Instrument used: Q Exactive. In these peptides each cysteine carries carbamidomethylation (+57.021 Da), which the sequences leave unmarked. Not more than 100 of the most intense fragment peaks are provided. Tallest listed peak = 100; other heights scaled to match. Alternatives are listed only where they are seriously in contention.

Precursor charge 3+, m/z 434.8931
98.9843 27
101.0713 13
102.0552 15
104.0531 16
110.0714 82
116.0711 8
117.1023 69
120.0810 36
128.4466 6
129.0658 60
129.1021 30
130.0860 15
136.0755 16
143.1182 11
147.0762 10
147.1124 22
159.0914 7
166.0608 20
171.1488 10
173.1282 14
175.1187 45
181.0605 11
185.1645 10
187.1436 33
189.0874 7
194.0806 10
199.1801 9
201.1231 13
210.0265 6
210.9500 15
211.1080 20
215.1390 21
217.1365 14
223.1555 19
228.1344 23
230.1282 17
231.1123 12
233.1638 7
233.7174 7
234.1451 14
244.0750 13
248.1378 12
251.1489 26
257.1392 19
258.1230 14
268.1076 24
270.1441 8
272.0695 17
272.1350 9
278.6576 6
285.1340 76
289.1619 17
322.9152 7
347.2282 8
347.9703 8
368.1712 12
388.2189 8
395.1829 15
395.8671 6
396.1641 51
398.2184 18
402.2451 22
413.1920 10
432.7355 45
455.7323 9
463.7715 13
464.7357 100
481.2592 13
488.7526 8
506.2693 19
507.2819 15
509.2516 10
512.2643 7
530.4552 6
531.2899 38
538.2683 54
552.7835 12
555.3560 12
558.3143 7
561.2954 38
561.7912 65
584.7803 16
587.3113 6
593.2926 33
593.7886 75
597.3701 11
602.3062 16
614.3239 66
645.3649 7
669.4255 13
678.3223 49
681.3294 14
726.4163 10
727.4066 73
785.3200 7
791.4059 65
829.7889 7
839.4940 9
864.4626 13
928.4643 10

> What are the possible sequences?
VQFHLM[Oxidation]ELNR
Confidence: secure, 99%
Not ruled out: none

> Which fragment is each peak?
immonium Q: 101.0713
immonium E: 102.0552
immonium M: 104.0531
immonium H: 110.0714
immonium F: 120.0810
y1: 175.1187
b2-NH3: 211.1080
b2: 228.1344
y4-H2O^2+: 257.1392
y2-NH3: 272.1350
y2: 289.1619
internal FHL: 398.2184
y3: 402.2451
internal QFH: 413.1920
y7-CH4SO^2+: 432.7355
y7-H2O^2+: 455.7323
y7^2+: 464.7357
y8-CH4SO^2+: 506.2693
b4: 512.2643
y4: 531.2899
y8^2+: 538.2683
y9-H2O^2+: 593.2926
y9-NH3^2+: 593.7886
y9^2+: 602.3062
y5-CH4SO: 614.3239
y5: 678.3223
y6-CH4SO: 727.4066
y6: 791.4059
y7-CH4SO: 864.4626
y7: 928.4643

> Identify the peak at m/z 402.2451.
m/z 402.2451 is assigned as y3, that is, the last 3 residues (LNR), charge 1+.